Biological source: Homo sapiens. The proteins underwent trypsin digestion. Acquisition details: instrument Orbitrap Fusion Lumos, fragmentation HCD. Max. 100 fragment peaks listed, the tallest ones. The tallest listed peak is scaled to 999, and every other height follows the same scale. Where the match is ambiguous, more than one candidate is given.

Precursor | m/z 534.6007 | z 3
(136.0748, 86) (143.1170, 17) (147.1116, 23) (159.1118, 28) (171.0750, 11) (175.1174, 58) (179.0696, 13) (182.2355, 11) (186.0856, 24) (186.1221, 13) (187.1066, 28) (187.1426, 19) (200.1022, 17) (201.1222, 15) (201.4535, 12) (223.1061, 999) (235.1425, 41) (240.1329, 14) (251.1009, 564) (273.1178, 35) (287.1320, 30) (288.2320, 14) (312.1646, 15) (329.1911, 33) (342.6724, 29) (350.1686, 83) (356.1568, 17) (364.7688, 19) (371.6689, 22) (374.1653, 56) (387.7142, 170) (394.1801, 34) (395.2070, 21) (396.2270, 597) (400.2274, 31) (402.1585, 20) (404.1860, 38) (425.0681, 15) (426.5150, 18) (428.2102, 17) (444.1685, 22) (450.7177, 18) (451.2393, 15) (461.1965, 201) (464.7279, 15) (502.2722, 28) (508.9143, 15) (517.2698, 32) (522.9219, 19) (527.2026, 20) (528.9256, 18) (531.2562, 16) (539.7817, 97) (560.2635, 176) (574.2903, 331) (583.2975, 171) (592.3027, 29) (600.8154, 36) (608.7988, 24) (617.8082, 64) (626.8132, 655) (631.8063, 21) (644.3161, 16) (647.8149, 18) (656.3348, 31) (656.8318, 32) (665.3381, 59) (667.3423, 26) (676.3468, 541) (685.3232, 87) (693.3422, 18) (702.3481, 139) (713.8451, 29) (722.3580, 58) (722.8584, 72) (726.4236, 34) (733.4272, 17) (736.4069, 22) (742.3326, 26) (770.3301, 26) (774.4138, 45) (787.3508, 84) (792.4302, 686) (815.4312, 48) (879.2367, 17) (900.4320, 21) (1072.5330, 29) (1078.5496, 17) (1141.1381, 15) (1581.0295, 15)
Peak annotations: 175.1174 (y_1), 404.1860 (y_3), 517.2698 (y_4), 574.2903 (y_5), 702.3481 (y_6), 815.4312 (y_7), 1072.5330 (y_9), 600.8154 (y_10^2), 665.3381 (y_11^2), 722.3580 (y_12^2), 273.1178 (b_2), 402.1585 (b_3), 787.3508 (b_6), 394.1801 (b_6^2), 900.4320 (b_7), 450.7177 (b_7^2), 685.3232 (y_6-17), 342.6724 (y_6-18^2), 592.3027 (y_10-17^2), 656.3348 (y_11-18^2), 713.8451 (y_12-17^2), 770.3301 (b_6-17), 647.8149 (b_11-18^2), 374.1653 (a_3), 528.9256 (prec-17^3), 656.8318 (y_11-18^2+i), 722.8584 (y_12^2+i)
Best match: [Carbamidomethyl]-TNEKEQLQGLNDR (prob. 0.85)
Mods: carbamidomethylation on the N-terminus
Theoretical neutral mass: 1600.7805 Da
Precursor mass error: -0.2 ppm
Intensity explained: 19%
Backbone bonds with an ion: 10 of 12
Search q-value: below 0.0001
Protein match: Alpha-internexin (INA, Q16352)
Location: 92-104
Observed mass: 1600.780 Da
Order not fixed by the main ion series: E5-Q6, N11-D12